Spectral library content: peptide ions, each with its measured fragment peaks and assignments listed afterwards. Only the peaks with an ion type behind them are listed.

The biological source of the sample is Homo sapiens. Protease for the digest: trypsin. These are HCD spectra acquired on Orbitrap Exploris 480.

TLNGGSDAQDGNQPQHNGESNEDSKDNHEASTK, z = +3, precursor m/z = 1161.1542
<peaks>
'172.071': 8 int(NG)
'187.143': 100 a2
'215.137': 27 b2
'248.161': 10 y2
'335.192': 8 y3
'406.227': 18 y4
'535.266': 10 y5
'672.326': 14 y6
'786.373': 21 y7
'874.371': 12 y16^2
'901.394': 13 y8
'931.385': 14 y17^2
'999.922': 12 y18^2
'1089.783': 8 y31^3
'1103.965': 13 y20-17^2
'1112.475': 57 y20^2
'1116.527': 22 y10
'1155.477': 17 precursor-17^3
'1167.986': 11 y21-17^2
'1253.519': 14 y23-17^2
'1262.031': 34 y23^2
'1319.551': 13 y24^2
'1375.087': 8 y25-17^2
'1419.106': 10 y26^2
'1625.654': 9 y31-17^2
</peaks>
Match probability: 99%